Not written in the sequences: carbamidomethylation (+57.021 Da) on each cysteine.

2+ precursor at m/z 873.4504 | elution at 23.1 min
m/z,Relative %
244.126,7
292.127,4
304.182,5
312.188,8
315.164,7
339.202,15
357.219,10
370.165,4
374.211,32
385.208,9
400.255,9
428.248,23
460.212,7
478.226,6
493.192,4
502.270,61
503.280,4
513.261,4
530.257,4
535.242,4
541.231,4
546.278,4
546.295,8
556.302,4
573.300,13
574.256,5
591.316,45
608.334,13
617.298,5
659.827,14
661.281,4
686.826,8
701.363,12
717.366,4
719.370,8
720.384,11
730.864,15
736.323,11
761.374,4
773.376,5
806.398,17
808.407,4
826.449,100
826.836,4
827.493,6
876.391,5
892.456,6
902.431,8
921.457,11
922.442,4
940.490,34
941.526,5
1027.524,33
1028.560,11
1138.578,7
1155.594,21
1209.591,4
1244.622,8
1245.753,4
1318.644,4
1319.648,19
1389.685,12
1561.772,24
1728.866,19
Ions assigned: y3 (374.211); y4 (502.270); y7 (826.449); y8 (940.490); y9 (1027.524); y10 (1155.594); y11 (1318.644); y11^2 (659.827); y12 (1389.685); y13^2 (730.864); y14 (1561.772); b5 (428.248); b6 (591.316); b7 (719.370); b8 (806.398); b12 (1244.622); y12-17^2 (686.826); b4-18 (339.202); b6-18 (573.300); b7-18 (701.363); b9-18 (902.431); a5 (400.255); int(TAA) (244.126); int(YQ) (292.127)
Top candidate: AITAAYQSNPNIQAQR
ID confidence: almost certain, 99%
Other candidates: none found
Modifications: none
Molecular formula: C74H120N24O25
Calculated mass: 1744.8856 Da
Precursor error: +0.3 ppm
Explained intensity: 66%
From protein: Type I secretion outer membrane protein RsaFa (rsaFa, A0A0H3C731)
Residues: 38-53
Organism: Caulobacter vibrioides
Neutral mass: 1744.886 Da
Specificity: one end was not made by the enzyme
Order not shown by the fragments: A1-I2, P10-I12, A14-R16

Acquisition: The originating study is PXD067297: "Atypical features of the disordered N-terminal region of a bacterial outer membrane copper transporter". The sample material stems from Caulobacter vibrioides NA1000. Conditions of this sample: strain: NA1000; medium: PYE. Peptides were produced with trypsin as the protease. Instrument for these spectra: timsTOF Pro.